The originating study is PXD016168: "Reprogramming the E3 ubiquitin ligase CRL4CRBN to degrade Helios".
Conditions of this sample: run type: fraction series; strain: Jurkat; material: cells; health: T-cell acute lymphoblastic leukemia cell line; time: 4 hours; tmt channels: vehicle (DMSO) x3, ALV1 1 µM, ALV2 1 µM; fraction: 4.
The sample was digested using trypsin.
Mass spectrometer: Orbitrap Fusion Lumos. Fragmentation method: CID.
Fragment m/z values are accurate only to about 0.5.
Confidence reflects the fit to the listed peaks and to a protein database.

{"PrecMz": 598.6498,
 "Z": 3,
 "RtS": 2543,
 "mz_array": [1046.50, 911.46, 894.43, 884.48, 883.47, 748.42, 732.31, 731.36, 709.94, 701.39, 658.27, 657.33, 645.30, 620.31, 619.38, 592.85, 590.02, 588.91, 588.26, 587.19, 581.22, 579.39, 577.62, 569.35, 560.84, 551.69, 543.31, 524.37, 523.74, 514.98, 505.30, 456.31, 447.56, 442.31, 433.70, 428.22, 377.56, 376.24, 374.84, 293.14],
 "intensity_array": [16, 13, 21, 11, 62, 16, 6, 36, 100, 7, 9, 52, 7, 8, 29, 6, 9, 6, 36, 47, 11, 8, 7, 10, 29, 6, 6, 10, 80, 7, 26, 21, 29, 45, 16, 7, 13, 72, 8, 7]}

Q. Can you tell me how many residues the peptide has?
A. 11 residues in total.

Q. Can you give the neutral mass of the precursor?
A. Evaluating 3 × (m/z − 1.00728) gives 1792.928 Da.

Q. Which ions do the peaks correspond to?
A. 374.84: y4^2; 376.24: y1; 377.56: b5^2; 433.70: b6-H2O^2 or b6-NH3^2; 442.31: b6^2; 456.31: y5^2; 505.30: y2; 514.98: b7-H2O^2; 523.74: b7^2; 543.31: b3; 569.35: y7^2; 579.39: b8-H2O^2; 592.85: p-H2O^3; 619.38: y3; 620.31: y3 iso1; 645.30: b9^2; 657.33: b4; 658.27: b4 iso1; 709.94: b10^2; 731.36: y4-NH3; 732.31: y4-NH3 iso1; 748.42: y4; 883.47: b6; 884.48: b6 iso1; 894.43: y5-NH3; 911.46: y5; 1046.50: b7

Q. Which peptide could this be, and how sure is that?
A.
#1 [+229.1629]-LAENPEYENEK[+229.1629], 99%